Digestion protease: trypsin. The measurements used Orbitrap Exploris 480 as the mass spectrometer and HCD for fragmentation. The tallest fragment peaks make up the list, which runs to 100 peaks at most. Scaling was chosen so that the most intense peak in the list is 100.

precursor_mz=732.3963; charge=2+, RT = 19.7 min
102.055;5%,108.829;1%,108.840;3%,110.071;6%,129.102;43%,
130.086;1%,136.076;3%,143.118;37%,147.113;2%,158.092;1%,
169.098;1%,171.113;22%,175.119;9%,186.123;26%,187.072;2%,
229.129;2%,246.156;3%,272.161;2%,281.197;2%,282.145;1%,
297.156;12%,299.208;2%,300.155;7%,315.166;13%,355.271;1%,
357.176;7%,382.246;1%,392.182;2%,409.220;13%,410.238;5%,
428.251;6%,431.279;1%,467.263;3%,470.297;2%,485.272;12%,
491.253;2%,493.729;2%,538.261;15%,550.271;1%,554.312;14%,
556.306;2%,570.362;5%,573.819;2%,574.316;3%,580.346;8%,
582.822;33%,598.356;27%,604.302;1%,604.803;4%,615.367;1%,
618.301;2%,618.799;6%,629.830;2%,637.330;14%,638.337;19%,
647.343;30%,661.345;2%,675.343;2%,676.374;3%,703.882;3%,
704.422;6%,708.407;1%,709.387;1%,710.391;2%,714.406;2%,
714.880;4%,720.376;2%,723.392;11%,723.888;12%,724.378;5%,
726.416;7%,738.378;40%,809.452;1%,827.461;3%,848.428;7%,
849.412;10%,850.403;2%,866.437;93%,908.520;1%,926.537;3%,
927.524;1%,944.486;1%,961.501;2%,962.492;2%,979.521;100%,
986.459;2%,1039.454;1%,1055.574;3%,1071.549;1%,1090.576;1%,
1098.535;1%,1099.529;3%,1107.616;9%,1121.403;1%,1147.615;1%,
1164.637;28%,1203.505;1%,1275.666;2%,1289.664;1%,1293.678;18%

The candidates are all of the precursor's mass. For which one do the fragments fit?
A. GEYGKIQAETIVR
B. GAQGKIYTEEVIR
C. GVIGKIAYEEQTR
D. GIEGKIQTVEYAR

Best fit: D

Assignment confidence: high
Ion assignments: 175.119 y1 | 246.156 y2 | 409.220 y3 | 538.261 y4 | 637.330 y5 | 738.378 y6 | 866.437 y7 | 979.521 y8 | 1107.616 y9 | 554.312 y9²⁺ | 1164.637 y10 | 582.822 y10²⁺ | 1293.678 y11 | 647.343 y11²⁺ | 703.882 y12²⁺ | 171.113 b2 | 300.155 b3 | 357.176 b4 | 485.272 b5 | 598.356 b6 | 726.416 b7 | 827.461 b8 | 926.537 b9 | 1055.574 b10 | 1289.664 b12 | 158.092 y1-NH3 | 229.129 y2-NH3 | 848.428 y7-H2O | 849.412 y7-NH3 | 961.501 y8-H2O | 962.492 y8-NH3 | 1147.615 y10-NH3 | 573.819 y10-H2O²⁺ | 1275.666 y11-H2O | 638.337 y11-H2O²⁺ | 282.145 b3-H2O | 467.263 b5-H2O | 580.346 b6-H2O | 708.407 b7-H2O | 709.387 b7-NH3 | 809.452 b8-H2O | 908.520 b9-H2O | 143.118 a2 | 272.161 a3 | 570.362 a6 | 723.392 precursor-H2O²⁺ | 723.888 precursor-NH3²⁺ | 186.123 int(GK) | 187.072 int(EG) | 297.156 int(EGK-H2O) | 299.208 int(GKI) | 315.166 int(EGK) | 392.182 int(VEY) | 428.251 int(IEGK) | 102.055 Imm-E | 136.076 Imm-Y